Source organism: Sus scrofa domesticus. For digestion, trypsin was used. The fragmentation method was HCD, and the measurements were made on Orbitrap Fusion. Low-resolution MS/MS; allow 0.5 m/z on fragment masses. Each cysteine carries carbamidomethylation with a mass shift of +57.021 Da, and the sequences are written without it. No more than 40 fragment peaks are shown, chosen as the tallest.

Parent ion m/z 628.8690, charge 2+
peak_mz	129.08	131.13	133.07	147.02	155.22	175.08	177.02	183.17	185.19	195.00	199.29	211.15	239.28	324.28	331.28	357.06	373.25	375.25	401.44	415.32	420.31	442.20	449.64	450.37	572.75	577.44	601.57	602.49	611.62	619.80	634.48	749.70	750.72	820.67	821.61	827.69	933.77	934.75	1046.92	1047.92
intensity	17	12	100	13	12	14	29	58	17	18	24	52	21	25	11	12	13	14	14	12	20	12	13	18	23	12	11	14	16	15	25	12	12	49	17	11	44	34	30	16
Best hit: LPLLADTLCLK
Certainty: almost certain
Mass error: +1.9 ppm; Matched intensity: 48%; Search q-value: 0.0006; Measured neutral mass: 1255.723 Da; Order not fixed by the main ion series: T7-L8, C9-L10
Identified fragments: 129.08 y1-H2O | 147.02 y1 | 183.17 a2 | 211.15 b2 | 324.28 b3 | 375.25 y6++ | 420.31 y3 | 572.75 y10++ | 619.80 prec-H2O++ | 634.48 y5 | 749.70 y6 | 820.67 y7 | 821.61 y7 isotope | 933.77 y8 | 1046.92 y9 | 1047.92 y9 isotope